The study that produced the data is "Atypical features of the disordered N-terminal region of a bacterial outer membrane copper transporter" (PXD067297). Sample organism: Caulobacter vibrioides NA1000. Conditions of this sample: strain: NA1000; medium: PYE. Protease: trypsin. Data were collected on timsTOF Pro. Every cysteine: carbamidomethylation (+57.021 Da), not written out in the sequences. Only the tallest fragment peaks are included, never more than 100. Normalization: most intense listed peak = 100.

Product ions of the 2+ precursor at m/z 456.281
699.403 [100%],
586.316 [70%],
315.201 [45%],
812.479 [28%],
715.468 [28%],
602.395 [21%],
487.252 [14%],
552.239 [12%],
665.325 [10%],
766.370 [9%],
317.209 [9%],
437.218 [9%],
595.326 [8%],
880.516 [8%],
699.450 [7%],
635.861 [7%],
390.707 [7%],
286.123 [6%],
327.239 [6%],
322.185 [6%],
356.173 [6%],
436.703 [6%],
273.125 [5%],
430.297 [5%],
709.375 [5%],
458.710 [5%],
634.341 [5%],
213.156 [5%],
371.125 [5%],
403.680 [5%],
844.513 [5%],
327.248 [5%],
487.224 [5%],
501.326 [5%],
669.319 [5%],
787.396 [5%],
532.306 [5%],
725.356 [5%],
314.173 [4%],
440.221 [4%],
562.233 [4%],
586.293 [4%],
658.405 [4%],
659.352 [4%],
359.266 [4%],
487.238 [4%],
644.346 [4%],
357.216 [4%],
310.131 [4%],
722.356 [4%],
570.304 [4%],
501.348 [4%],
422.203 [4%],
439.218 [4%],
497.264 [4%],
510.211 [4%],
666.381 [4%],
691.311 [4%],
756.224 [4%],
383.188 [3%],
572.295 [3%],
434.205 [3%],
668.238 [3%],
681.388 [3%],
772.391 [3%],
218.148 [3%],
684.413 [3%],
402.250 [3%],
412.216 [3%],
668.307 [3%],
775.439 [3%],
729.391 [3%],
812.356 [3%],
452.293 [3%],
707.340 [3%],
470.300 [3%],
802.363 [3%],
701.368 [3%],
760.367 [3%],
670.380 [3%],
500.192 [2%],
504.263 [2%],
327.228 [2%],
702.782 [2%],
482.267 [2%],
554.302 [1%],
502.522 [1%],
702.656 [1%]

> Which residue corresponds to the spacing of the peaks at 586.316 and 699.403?
For a gap of 113.087, the match is leucine or isoleucine (L/I), with residue mass 113.084.

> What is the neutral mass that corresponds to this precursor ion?
910.547 Da, which is the difference m/z − 1.00728 multiplied by 2.

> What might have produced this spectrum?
{"VLLVGDPAK": "99%"}

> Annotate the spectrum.
b2 = 213.156, y2 = 218.148, y3 = 315.201, y4-18 = 412.216, y5 = 487.252, y6 = 586.316, y7-18 = 681.388, y7 = 699.403, y8 = 812.479

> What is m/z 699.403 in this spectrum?
Identity of m/z 699.403: y7 - the last 7 residues (LVGDPAK), charge 1+.

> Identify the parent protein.
Endoribonuclease L-PSP (CCNA_01143, A0A0H3C8R2), residues 99 to 107.